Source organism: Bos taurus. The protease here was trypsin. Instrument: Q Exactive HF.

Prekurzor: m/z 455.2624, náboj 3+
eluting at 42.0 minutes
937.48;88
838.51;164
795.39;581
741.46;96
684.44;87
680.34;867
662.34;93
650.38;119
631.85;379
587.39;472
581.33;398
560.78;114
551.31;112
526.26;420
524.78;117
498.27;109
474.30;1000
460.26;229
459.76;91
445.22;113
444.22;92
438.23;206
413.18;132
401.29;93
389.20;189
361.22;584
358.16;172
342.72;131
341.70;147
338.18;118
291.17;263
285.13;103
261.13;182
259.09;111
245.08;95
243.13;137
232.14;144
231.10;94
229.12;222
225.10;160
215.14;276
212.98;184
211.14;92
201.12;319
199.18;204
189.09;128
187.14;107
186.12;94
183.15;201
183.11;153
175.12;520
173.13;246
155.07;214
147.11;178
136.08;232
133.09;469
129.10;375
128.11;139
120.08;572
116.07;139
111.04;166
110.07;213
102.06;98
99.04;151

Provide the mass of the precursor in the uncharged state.
1362.765 Da, i.e. (m/z − 1.00728) × 3.

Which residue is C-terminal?
The residue is arginine (R).

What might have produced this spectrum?
STSHLPGPLLSVR, high

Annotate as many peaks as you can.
{"immonium H": 110.07, "y1": 175.12, "b2": 189.09, "internal SHL": 338.18, "y6²⁺": 342.72, "y3": 361.22, "b8²⁺": 389.20, "b4": 413.18, "y4": 474.30, "a5": 498.27, "b5": 526.26, "y5": 587.39, "b7": 680.34, "y6": 684.44, "y7": 741.46, "y8": 838.51}
Likely also present: IDELFSGK [z=2] - y1 147.11, b2 229.12, y3 291.17, b3 358.16, y4 438.23, y5 551.31, y7 795.39